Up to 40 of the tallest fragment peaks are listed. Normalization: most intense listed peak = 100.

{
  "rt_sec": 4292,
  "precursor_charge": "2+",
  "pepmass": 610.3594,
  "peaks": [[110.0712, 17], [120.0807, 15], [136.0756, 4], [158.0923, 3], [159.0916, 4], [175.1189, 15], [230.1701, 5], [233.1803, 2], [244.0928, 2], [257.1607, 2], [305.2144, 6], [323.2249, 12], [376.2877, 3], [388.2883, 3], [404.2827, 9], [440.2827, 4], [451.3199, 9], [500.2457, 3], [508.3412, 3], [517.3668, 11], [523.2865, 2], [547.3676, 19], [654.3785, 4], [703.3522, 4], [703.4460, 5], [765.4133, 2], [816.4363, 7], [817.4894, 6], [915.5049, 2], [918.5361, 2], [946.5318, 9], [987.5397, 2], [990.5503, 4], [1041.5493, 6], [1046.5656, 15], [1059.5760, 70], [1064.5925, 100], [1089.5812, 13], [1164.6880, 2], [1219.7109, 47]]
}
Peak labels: 175.12 y1 | 703.35 y5 | 816.44 y6 | 404.28 b1 | 517.37 b2 | 703.45 b3 | 817.49 b4 | 946.53 b5 | 158.09 y1-NH3 | 257.16 y2-NH3 | 500.25 y4-NH3 | 376.29 a1 | 918.54 a5 | 1219.71 p | 159.09 imm W | 305.21 cleaved tag
Proposed sequence: [TMTpro]-VLWNEVR
Estimated confidence: 99%
Other possibilities: none close
Theoretical neutral mass: 1218.7045 Da
Mass error: -0.2 ppm
Intensity explained: 30%
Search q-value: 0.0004
From protein: Centrosomal protein of 97 kDa (Cep97, D4AC95)
Position in protein: 612-618
Stretches of unproven order: none

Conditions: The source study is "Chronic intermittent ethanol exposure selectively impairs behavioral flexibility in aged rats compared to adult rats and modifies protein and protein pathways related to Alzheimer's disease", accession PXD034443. The sample is from Rattus norvegicus. Experimental condition: material: hippocampus; time: young adult (8 weeks old at start); tmt mix: ethanol gavage and water gavage rats; fraction: 9. Enzyme used for proteolysis: trypsin. Data were collected on Q Exactive HF.